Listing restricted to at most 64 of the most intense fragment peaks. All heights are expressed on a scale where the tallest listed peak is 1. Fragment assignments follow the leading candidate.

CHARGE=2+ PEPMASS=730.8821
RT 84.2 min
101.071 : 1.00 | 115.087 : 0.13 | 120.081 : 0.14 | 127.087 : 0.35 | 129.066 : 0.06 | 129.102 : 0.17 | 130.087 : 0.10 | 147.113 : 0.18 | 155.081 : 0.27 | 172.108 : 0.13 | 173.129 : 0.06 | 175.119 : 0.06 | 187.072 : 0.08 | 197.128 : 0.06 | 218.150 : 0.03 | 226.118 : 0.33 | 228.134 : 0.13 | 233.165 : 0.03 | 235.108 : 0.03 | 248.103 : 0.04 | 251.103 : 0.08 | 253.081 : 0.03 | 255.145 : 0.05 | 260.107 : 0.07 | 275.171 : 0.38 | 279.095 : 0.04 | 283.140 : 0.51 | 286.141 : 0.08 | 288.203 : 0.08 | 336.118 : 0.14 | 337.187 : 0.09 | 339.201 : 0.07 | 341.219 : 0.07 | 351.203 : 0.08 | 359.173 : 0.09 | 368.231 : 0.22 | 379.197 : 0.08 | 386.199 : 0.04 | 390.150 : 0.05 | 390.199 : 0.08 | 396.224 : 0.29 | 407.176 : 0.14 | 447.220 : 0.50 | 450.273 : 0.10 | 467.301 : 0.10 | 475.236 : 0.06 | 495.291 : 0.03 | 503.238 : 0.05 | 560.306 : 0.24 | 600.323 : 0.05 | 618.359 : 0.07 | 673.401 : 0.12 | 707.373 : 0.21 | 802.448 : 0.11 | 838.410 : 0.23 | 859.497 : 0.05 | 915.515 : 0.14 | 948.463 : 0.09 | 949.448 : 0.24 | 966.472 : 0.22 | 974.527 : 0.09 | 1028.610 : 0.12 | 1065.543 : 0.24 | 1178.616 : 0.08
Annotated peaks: Imm-Q 101.071; b3 283.140; y5 447.220; y3 275.171; a2 127.087; internal PQ 226.118; b4 396.224; b2 155.081; y10 1065.543; y6 560.306; y9-NH3 949.448; y8 838.410; y9 966.472; a4 368.231; y7 707.373; y1 147.113; y1-H2O 129.102; Imm-F 120.081; internal QMF 407.176; internal VQ 228.134; a5 467.301; y1-NH3 130.087; internal VQM 359.173; y9-H2O 948.463; y4 390.199; y11 1178.616; internal IGD 286.141; b4-NH3 379.197; internal QLV 341.219; internal QM 260.107; internal PQL 339.201; internal GA 129.066; a3 255.145; y2 218.150; b5 495.291
Call: GPQLVQMFIGDGAK, 99%
Modifications: none
Formula: C65H105N17O19S
Calculated mass: 1459.7493 Da
Mass error: +0.2 ppm
Intensity explained: 76%
Cleavages seen: 12 of 13
Residues whose order the peaks leave open: G1-P2

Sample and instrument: The biological source of the sample is Homo sapiens. HEPES/NP-40 lysis, reduction, alkylation, in-solution trypsin digestion, C18 desalting, SCX fractionation, Fe-IMAC phosphopeptide enrichment; EASY-nLC C18 nano-LC on a Q Exactive, positive-mode DDA top-10 HCD, 110 min gradient. Conditions of this sample: material: primary macrophages; treatment: influenza A virus infection (H3N2 Udorn); time: 6 h; extract: phosphopeptide enrichment (iron affinity); method: Q Exactive positive DDA top10 HCD, 110 min gradient. The technique used to fragment the peptides was HCD.